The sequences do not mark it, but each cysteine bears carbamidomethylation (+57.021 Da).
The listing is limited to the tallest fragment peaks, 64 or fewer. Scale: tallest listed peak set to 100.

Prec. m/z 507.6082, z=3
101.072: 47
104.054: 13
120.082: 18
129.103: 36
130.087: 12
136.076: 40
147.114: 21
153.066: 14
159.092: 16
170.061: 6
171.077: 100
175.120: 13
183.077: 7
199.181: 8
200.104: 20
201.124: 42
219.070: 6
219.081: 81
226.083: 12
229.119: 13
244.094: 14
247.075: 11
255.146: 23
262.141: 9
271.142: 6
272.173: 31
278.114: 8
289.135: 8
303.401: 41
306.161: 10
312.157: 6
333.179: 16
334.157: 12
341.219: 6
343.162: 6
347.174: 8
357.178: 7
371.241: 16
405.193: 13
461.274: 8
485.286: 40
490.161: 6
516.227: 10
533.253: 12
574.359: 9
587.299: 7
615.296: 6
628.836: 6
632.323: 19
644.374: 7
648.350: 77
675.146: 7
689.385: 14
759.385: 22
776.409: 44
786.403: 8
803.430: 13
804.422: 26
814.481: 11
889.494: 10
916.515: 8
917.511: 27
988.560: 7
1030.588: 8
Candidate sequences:
1. WFAQVLQYNVPR, probability 99%
Theoretical neutral mass: 1519.7936 Da
Precursor mass error: +6.0 ppm
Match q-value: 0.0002
Ion assignments:
175.120,y1
272.173,y2
371.241,y3
485.286,y4
648.350,y5
776.409,y6
889.494,y7
988.560,y8
334.157,b2
405.193,b3
533.253,b4
632.323,b5
255.146,y2-NH3
759.385,y6-NH3
516.227,b4-NH3
615.296,b5-NH3
306.161,a2
341.219,QVL internal
347.174,FAQ internal
101.072,imm Q
120.082,imm F
136.076,imm Y
159.092,imm W
Looks chimeric with: DMQDILNDLKADK/3 at m/z 506.92, with y1 147.114, b2 247.075, y2 262.141, y3 333.179, y4 461.274, b4 490.161, y5 574.359, y6 689.385, y7 803.430, y8 916.515

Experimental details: The specimen is from Drosophila melanogaster. The digest was prepared with trypsin. For these spectra the fragmentation method was HCD.